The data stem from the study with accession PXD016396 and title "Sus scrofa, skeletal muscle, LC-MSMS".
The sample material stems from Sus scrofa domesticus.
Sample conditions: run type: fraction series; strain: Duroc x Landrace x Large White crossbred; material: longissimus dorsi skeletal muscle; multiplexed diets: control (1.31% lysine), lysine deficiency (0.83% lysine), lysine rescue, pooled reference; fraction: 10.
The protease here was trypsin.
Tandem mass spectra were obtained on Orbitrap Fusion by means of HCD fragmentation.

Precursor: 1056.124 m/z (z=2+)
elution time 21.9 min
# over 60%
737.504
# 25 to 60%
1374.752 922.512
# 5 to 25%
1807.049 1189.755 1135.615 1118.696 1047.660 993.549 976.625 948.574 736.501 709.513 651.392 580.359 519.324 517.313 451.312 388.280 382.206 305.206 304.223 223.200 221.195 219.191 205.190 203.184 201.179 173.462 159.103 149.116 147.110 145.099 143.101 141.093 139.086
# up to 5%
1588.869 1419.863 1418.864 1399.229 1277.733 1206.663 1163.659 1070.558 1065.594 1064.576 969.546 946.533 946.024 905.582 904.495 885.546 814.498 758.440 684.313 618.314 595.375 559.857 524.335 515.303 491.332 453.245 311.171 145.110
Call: [iTRAQ8plex]-K[iTRAQ8plex]PAAAAAP[Oxidation]GTAEK[iTRAQ8plex] (prob. 0.70)
Identified fragments:
int(PAAA): 311.171
int(PAAAA): 382.206
y1: 451.312
y6-NH3++: 453.245
b6++: 559.857
y2: 580.359
b7++: 595.375
y3: 651.392
a1: 709.513
b1: 737.504
y6-H2O: 904.495
b3: 905.582
y6: 922.512
b4: 976.625
y7: 993.549
b5: 1047.660
y8: 1064.576
b6: 1118.696
y9: 1135.615
b7: 1189.755
y10: 1206.663
y12: 1374.752